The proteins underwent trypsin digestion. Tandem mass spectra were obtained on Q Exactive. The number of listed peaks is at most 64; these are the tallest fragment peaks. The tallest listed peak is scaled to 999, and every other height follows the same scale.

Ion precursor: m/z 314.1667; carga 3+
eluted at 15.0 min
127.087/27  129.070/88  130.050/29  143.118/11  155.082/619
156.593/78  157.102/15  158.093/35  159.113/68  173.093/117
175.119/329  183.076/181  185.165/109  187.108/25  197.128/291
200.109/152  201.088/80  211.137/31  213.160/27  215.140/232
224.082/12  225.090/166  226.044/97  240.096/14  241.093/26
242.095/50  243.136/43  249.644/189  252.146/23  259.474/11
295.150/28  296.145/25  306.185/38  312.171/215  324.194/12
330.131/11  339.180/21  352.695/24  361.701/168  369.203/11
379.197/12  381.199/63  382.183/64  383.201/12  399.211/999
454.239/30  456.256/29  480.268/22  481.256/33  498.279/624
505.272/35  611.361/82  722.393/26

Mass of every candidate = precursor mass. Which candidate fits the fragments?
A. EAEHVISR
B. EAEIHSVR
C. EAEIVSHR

C
Matched fragment ions of the b and y series: 5 for A, 7 for B and 10 for C.

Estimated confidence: 99%
Peaks accounted for: 156.593 y2++; 158.093 y1-NH3; 159.113 int(VS-CO); 173.093 a2; 175.119 y1; 183.076 b2-H2O; 185.165 int(IV-CO); 187.108 int(VS); 200.109 y3++; 201.088 b2; 213.160 int(IV); 215.140 int(EI-CO); 243.136 int(EI); 249.644 y4++; 295.150 y2-NH3; 306.185 y5++; 330.131 b3; 361.701 y6-H2O++; 381.199 y3-H2O; 382.183 y3-NH3; 399.211 y3; 480.268 y4-H2O; 481.256 y4-NH3; 498.279 y4; 611.361 y5; 722.393 y6-H2O